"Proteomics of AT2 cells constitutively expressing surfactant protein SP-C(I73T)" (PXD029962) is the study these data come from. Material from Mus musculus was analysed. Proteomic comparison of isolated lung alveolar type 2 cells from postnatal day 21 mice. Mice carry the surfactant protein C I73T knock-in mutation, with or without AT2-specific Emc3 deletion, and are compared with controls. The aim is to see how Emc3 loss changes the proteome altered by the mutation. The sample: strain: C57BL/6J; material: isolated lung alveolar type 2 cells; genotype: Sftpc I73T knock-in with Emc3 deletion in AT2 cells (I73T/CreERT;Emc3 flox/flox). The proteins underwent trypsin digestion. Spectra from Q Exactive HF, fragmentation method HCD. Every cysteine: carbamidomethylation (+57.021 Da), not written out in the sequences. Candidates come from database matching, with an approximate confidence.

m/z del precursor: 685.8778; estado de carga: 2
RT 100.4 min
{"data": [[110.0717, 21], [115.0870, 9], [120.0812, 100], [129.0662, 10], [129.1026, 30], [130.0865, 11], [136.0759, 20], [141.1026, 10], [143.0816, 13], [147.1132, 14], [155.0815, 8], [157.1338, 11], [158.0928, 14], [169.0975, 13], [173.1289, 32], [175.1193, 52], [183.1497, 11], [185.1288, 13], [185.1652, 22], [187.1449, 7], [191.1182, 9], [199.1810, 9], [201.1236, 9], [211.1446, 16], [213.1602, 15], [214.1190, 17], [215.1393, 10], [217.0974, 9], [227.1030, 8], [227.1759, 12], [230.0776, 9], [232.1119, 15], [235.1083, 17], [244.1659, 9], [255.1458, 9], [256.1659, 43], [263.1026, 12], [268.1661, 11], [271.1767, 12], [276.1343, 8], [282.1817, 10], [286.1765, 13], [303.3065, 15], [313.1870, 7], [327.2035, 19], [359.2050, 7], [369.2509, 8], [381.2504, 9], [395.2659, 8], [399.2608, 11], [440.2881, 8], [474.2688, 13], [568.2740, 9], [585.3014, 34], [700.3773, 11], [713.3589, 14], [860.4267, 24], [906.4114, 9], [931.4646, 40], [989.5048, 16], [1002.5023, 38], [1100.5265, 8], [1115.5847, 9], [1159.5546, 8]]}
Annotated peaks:
y1	175.12
y3	359.21
y5	585.30
y6	713.36
y7	860.43
y8	931.46
y9	1002.50
y10	1115.58
b2	143.08
b3	256.17
b4	369.25
b5	440.29
y1-17	158.09
y2-17	255.15
y5-17	568.27
a2	115.09
int(AL-28)	157.13
int(AL)	185.13
int(LL-28)	199.18
int(PE)	227.10
int(LL)	227.18
int(FQ)	276.13
immonium F	120.08
ID: AALLAAFQPESPR 0.99
Molecular formula: C62H99N17O18
Monoisotopic mass: 1369.7354 Da
Precursor mass error: +4.1 ppm
Matched intensity: 48%
Cleavages seen: 9 of 12
Protein match: Protein DOP1B (Dop1b, Q3UHQ6)
Position in protein: 1157-1169